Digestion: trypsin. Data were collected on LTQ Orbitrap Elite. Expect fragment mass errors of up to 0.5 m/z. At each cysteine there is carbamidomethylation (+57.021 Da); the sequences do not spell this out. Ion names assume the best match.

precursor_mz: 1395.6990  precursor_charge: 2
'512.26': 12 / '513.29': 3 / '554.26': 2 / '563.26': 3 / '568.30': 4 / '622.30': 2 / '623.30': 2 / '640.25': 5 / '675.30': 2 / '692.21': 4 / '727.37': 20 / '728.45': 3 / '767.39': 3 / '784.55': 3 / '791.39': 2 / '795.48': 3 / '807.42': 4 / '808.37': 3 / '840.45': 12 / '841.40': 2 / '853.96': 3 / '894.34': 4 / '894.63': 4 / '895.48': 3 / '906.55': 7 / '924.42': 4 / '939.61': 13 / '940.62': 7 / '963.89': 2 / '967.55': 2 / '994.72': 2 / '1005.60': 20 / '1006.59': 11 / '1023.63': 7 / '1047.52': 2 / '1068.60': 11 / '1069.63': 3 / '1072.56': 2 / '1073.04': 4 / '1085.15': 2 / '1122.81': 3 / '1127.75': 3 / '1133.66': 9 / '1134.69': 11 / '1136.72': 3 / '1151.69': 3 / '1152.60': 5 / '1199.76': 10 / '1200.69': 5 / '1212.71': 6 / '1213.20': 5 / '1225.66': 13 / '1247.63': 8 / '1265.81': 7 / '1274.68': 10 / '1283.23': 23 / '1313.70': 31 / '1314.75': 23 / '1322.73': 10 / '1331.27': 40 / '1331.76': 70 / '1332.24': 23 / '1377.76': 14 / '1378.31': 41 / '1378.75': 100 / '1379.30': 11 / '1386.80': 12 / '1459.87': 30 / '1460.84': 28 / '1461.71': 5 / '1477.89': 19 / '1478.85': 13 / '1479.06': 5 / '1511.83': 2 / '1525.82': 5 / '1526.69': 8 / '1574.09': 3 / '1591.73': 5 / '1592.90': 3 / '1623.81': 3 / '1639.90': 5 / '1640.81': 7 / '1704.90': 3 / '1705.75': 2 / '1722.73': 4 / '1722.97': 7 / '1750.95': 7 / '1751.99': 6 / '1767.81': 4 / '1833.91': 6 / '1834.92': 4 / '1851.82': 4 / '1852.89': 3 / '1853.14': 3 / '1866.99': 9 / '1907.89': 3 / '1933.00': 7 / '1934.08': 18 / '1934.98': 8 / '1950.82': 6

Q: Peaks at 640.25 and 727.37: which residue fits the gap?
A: It works out to 87.12, which fits serine (S) (residue mass 87.03).

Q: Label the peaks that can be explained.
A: y4 = 512.26; y5 +Q = 640.25; y6 +S = 727.37; y7 +L = 840.45; y8 +V = 939.61; y9 +E = 1068.60; y10 +M = 1199.76; y11 +N = 1313.70; y13 +LV = 1525.82; y14 +N = 1639.90; y16 +VQ = 1866.99; y21^2 = 1225.66; y23^2 +PN = 1331.27; b5 = 568.30; b8 +EQV = 924.42; b9 +V = 1023.63; b10 +Q = 1151.69; b11 +N = 1265.81; b12 +L = 1378.75; b13 +V = 1477.89; b15 +NM = 1722.97; y5-H2O = 622.30; y15-NH3 = 1750.95; b7-H2O = 807.42; b8-H2O = 906.55; b9-H2O = 1005.60; b10-H2O = 1133.66; b10-NH3 = 1134.69; b11-H2O = 1247.63; b13-H2O = 1459.87; b15-H2O = 1704.90; b16-H2O = 1833.91; b17-H2O = 1933.00; b17-NH3 = 1934.08; prec-H2O^2 = 1386.80; y4 13C = 513.29; y6 13C = 728.45; y7 13C = 841.40; y8 13C = 940.62; y9 13C = 1069.63; y10 13C = 1200.69; y11 13C = 1314.75; b13 13C = 1478.85; b15-H2O 13C = 1705.75; y15-NH3 13C = 1751.99; b17-NH3 13C = 1934.98

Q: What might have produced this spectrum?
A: EPNAREQVVQNLVNMEVLSQYAMK
Estimated confidence: very strong
Other contenders: none in contention

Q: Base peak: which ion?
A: The identity of the m/z 1378.75 peak is b12: the first 12 residues (EPNAREQVVQNL), charge 1+.

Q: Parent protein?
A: peptidylprolyl isomerase (BAE30_05410, A0A1E7YXN6), residues 50 to 73.